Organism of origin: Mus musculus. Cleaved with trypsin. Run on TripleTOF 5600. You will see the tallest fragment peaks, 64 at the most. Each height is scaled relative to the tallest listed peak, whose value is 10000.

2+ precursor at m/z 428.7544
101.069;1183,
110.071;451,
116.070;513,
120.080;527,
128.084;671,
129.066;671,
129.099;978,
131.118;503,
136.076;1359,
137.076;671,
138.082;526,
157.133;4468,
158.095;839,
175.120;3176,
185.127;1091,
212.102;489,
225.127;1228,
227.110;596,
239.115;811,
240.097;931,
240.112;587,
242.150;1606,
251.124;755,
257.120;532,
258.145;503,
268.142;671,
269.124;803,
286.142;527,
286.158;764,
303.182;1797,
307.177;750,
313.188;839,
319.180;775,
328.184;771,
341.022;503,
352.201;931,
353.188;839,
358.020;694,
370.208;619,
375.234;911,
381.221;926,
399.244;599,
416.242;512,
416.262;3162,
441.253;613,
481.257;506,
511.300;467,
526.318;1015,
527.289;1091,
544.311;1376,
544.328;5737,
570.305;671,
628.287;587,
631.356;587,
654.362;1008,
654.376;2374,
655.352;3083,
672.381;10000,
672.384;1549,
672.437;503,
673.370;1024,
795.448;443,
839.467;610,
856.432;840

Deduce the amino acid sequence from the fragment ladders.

With a charge of 2+, the precursor at m/z 428.7544 amounts to 855.494 Da as a neutral molecule.

We read the y series from the C-terminus, starting from water plus a proton (19.018):
y1 175.120: +156.102 = R
y2 303.182: +128.062 = Q
y3 416.262: +113.080 = L/I
y4 544.328: +128.066 = Q
y5 672.381: +128.053 = Q
Whole peptide (MH+) minus the last y ion: 184.12 = possibly A + L/I

The b ladder begins at 1.007 (a proton) and is read from the N-terminus:
b2 185.127: +184.120 = possibly A + L/I
b3 313.188: +128.061 = Q
b4 441.253: +128.065 = Q
Delta (MH+ - H2O - last b): 397.24 = an unassigned stretch

Putting the steps together: (184.120 Da)QQLQR. This is not a full sequence. L is written for L/I.

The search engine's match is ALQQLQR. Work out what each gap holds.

184.120: AL, 184.121 by calculation
Calculated mass 855.493 Da; observed 855.494 Da.

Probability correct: 99%
Matched peaks:
a2+	157.133
y1-NH3+	158.095
y1+	175.120
b2+	185.127
int. LQ	242.150
y2+	303.182
b3+	313.188
y5-NH3++	328.184
int. LQQ	370.208
y3+	416.262
b4+	441.253
y4-NH3+	527.289
y4+	544.328
y5-NH3+	655.352
y5+	672.381